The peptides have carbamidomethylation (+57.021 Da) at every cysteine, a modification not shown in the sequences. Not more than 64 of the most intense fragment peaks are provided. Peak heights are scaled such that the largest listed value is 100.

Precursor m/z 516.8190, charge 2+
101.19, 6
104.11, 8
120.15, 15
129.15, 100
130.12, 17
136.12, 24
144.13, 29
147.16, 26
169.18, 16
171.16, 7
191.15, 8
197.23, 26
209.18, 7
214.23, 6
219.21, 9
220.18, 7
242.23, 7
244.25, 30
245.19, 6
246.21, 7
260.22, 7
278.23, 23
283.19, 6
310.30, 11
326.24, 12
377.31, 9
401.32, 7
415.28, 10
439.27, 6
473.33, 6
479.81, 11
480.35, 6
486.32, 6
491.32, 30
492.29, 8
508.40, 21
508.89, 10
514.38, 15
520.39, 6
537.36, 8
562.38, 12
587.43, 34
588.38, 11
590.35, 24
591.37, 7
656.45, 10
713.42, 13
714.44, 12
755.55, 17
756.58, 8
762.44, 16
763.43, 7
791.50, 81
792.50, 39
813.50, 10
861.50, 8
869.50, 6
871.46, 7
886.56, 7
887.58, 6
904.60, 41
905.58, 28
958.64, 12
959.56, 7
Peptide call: KIGFPLVMK
Estimated probability: 0.99
Mods: none; Chemical formula: C50H85N11O10S; Share of listed intensity explained: 49%; Bonds covered: 6 of 8; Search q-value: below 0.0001; Organism: Nitrosopumilus maritimus; Stretches of unproven order: G3-F4, P5-L6
Peak identities:
- y1, 147.16
- y2, 278.23
- y3, 377.31
- y5, 587.43
- y7, 791.50
- y8, 904.60
- b2, 242.23
- b6, 656.45
- b7, 755.55
- b8, 886.56
- y1-H2O, 129.15
- y2-H2O, 260.22
- y4-NH3, 473.33
- b8-NH3, 869.50
- a1, 101.19
- a2, 214.23
- Imm-M, 104.11
- Imm-F, 120.15
- y5 isotope, 588.38
- b7 isotope, 756.58
- y7 isotope, 792.50
- y8 isotope, 905.58

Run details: The biological source of the sample is Nitrosopumilus maritimus SCM1. Protease used: trypsin. Spectra from Orbitrap Fusion. Fragments were measured at unit resolution, so match them within 0.5 m/z.